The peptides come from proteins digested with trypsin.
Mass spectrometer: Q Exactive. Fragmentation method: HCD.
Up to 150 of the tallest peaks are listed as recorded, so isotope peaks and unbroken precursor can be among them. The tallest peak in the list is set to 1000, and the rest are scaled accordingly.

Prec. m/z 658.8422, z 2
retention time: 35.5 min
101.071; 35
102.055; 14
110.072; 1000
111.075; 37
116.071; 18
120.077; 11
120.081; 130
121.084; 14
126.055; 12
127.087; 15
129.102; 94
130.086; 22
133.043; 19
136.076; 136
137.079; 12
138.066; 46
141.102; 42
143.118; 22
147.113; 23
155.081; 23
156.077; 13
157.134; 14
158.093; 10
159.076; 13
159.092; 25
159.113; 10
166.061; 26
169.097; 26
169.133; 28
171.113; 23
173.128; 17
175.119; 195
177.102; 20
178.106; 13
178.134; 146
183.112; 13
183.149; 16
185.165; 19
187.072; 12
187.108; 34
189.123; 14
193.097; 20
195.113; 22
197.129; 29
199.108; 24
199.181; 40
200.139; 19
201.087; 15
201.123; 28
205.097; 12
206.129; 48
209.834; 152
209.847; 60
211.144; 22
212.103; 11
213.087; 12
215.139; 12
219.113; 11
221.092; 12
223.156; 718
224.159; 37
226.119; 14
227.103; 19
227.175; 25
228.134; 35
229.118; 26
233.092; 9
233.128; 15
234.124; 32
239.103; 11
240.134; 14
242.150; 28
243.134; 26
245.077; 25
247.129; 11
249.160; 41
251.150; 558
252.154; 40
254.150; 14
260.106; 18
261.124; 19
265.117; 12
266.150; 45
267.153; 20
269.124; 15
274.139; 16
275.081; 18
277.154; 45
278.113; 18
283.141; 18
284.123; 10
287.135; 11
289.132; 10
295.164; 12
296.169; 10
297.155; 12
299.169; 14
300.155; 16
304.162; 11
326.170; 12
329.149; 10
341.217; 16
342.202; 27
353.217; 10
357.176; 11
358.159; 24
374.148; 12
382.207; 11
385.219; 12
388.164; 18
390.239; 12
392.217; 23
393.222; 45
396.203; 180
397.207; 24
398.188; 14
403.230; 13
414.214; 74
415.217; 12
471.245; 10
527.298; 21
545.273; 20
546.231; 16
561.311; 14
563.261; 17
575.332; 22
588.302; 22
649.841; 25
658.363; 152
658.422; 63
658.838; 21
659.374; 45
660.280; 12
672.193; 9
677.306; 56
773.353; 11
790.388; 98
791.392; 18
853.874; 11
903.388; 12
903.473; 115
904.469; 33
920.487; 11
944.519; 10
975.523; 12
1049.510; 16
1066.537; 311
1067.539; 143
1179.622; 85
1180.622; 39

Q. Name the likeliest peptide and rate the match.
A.
* HLYLLNC[+57.0215]VER (very strong)

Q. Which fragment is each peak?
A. 102.055 -> imm(E); 110.072 -> imm(H); 111.075 -> imm(H) M+1; 133.043 -> imm(C(cam)); 136.076 -> imm(Y); 137.079 -> imm(Y) M+1; 158.093 -> y1-17; 175.119 -> y1; 199.181 -> internal LL-28; 200.139 -> internal LN-28; 201.123 -> internal VE-28; 223.156 -> a2; 224.159 -> a2 M+1; 227.175 -> internal LL; 228.134 -> internal LN; 229.118 -> internal VE; 249.160 -> internal LY-28; 251.150 -> b2; 252.154 -> b2 M+1; 260.106 -> internal C[+57.0215]V; 275.081 -> internal NC[+57.0215]; 277.154 -> internal LY; 287.135 -> y2-17; 304.162 -> y2; 341.217 -> internal LLN; 374.148 -> internal NC[+57.0215]V; 385.219 -> y3-18; 388.164 -> internal LNC[+57.0215]; 390.239 -> internal LYL; 396.203 -> b3-18; 397.207 -> b3-18 M+1; 403.230 -> y3; 414.214 -> b3; 415.217 -> b3 M+1; 527.298 -> b4; 546.231 -> y4-17; 563.261 -> y4; 649.841 -> precursor-18(2+); 677.306 -> y5; 790.388 -> y6; 791.392 -> y6 M+1; 903.473 -> y7; 904.469 -> y7 M+1; 1049.510 -> y8-17; 1066.537 -> y8; 1067.539 -> y8 M+1; 1179.622 -> y9; 1180.622 -> y9 M+1

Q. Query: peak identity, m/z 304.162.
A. Assignment for m/z 304.162: y2, i.e. the last 2 residues (ER), charge 1+.

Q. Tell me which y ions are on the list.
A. y1, y2, y3, y4, y5, y6, y7, y8 and y9.